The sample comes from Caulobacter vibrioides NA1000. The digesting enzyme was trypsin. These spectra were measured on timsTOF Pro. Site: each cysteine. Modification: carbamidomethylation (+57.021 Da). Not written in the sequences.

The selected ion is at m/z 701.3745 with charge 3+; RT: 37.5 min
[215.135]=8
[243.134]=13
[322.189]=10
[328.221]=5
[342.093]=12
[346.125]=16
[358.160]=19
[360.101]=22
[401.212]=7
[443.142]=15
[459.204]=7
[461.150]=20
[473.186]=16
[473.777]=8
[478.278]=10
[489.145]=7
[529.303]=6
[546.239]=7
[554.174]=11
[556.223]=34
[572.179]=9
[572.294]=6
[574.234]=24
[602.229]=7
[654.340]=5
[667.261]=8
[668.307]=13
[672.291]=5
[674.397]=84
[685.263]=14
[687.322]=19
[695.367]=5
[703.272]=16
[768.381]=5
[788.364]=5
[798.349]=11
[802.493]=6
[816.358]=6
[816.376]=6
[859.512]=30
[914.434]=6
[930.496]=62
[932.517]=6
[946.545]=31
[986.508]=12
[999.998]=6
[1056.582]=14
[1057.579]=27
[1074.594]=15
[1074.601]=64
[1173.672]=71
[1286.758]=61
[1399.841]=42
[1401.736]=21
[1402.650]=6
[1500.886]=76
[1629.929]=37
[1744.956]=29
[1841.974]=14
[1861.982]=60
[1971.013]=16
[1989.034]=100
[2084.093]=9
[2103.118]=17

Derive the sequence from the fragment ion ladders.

The 3+ precursor at m/z 701.3745 corresponds to a neutral mass of 2101.102 Da.

y fragments, read from the C-terminus, starting with one water and one proton (19.018):
y2 322.189: +303.171 = a mass that would fit F + R
y? 478.278: +156.089 = a mass that would fit R, or G + V
y? 674.397: +196.119 = a mass that would fit P + V
y? 802.493: +128.096 = K
y? 859.512: +57.019 = G
y? 946.545: +87.033 = S
y? 1074.601: +128.056 = Q
y? 1173.672: +99.071 = V
y? 1286.758: +113.086 = L/I
y? 1399.841: +113.083 = L/I
y? 1500.886: +101.045 = T
y? 1629.929: +129.043 = E
y? 1744.956: +115.027 = D
y? 1989.034: +244.078 = a mass that would fit D + E, or M(+15.99) + P
Last y ion to MH+: 113.07 = L/I

b ions read from the N-terminal end; the starting point is a proton (1.007):
b2 243.134: +242.127 = a mass that would fit E + L/I, or K + N
b3 358.160: +115.026 = D
b4 473.186: +115.026 = D
b5 602.229: +129.043 = E
b6 703.272: +101.043 = T
b7 816.358: +113.086 = L/I

Given the precursor mass, the b ion at 243.134 and the y ion at 1989.034 break bonds that are 129.05 apart: E

That gives LEDDETLLVQSGK{196.119}{156.089}{303.171}; these steps do not settle the rest. Leu and Ile weigh the same, so both are written L.

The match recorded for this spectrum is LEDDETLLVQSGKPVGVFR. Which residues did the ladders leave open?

Gap 196.119 -> PV (196.121)
Gap 156.089 -> GV (156.090)
Gap 303.171 -> FR (303.170)
Calculated mass 2101.106 Da; observed 2101.102 Da.

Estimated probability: 99%
Matched peaks: {"a2": 215.135, "b2": 243.134, "y2": 322.189, "int. TLL": 328.221, "int. EDD-H2O": 342.093, "int. DET": 346.125, "b3": 358.160, "int. EDD": 360.101, "int. QSGK": 401.212, "int. DDET": 461.150, "b4": 473.186, "y9^2": 473.777, "y4": 478.278, "int. EDDE": 489.145, "a5": 574.234, "b5": 602.229, "y6": 674.397, "b6-H2O": 685.263, "prec-H2O^3": 695.367, "b6": 703.272, "a7": 788.364, "b7-H2O": 798.349, "y7": 802.493, "b7": 816.358, "y8": 859.512, "y17^2": 930.496, "y9": 946.545, "y18-NH3^2": 986.508, "y10-H2O": 1056.582, "y10-NH3": 1057.579, "y10": 1074.601, "y11": 1173.672, "y12": 1286.758, "y13": 1399.841, "y14": 1500.886, "y15": 1629.929, "y16": 1744.956, "y17-H2O": 1841.974, "y18-H2O": 1971.013, "y18": 1989.034}